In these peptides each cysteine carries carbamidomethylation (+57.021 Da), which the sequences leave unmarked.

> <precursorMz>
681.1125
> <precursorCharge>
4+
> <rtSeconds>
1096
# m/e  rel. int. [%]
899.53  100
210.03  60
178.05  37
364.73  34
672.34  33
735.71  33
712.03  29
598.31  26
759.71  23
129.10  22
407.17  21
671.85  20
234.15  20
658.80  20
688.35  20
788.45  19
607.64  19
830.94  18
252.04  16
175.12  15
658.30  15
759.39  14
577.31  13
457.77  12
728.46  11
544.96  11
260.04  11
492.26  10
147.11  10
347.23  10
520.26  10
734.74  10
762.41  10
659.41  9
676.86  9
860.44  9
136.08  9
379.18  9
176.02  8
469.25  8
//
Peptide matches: {"[Gln->pyro-Glu]-QGTHITVVAHSRPVGHCLEAAAVLSK": "99%"}
Modified residues: cyclisation to pyroglutamate on the N-terminus; Elemental formula: C118H193N37O35S; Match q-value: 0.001; Taxon: Mus musculus
Assigned peaks: 129.10 y1-H2O, 147.11 y1, 234.15 y2, 347.23 y3, 379.18 a4, 407.17 b4, 492.26 a5, 520.26 b5, 607.64 b17+++, 659.41 y7, 676.86 p-NH3++++, 688.35 b19+++, 712.03 b20+++, 734.74 y21+++, 735.71 b21+++, 759.39 b22+++, 759.71 b22+++ iso1, 762.41 b15++, 788.45 y8, 830.94 b16++

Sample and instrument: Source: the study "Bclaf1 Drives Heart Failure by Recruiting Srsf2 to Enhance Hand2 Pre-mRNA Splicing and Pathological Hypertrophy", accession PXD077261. Taxonomy: Mus musculus. Conditions of this sample: extract: gel band, in-gel tryptic digest. Proteins were cut into peptides with trypsin. Spectra were recorded on Q Exactive using HCD fragmentation.